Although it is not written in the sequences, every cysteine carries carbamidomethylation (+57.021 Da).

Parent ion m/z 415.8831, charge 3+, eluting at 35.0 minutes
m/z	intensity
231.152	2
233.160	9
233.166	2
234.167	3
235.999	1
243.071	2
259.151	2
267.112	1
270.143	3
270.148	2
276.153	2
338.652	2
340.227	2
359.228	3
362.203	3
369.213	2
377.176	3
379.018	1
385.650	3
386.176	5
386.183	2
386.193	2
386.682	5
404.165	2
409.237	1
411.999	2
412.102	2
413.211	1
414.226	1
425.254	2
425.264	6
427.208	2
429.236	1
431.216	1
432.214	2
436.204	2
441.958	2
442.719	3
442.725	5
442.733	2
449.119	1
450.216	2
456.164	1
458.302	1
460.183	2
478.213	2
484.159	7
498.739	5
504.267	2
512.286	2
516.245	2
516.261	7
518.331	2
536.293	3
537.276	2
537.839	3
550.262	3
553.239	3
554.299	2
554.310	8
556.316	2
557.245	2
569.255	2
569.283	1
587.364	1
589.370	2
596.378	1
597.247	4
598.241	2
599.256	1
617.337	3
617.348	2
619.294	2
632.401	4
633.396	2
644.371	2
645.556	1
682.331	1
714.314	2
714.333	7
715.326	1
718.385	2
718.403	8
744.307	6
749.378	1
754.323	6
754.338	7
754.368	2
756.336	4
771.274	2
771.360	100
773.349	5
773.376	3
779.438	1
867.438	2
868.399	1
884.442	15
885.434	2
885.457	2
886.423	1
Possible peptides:
1. TIFIGCEHIR: near certain, 99%
Chemical formula: C55H88N16O15S
Calculated mass: 1244.6336 Da
Matched intensity: 42%
Protein: Large ribosomal subunit protein eL21 (rpl21e, A0ABY6HTB8)
Protein's organism: Candidatus Lokiarchaeum
Measured neutral mass: 1244.627 Da
Residues the ladder does not order: T1-I2, C6-E7, H8-R10
Annotated peaks:
771.360,y6
884.442,y7
484.159,GCEH internal
516.261,y8^2+
714.333,y5
425.264,y3
442.725,y7^2+
536.293,y4-H2O
377.176,y6-H2O^2+
478.213,FIGC internal
386.183,y6^2+
537.276,y4-NH3
267.112,EH internal

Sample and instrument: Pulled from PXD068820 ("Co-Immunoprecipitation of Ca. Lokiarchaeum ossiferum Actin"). The specimen is from Candidatus Lokiarchaeum ossiferum. The sample: material: formaldehyde-crosslinked cell lysate; treatment: IgG beads (control); extract: immunoprecipitation, on-bead digest. Protease: trypsin. The experiment used timsTOF HT as its mass spectrometer.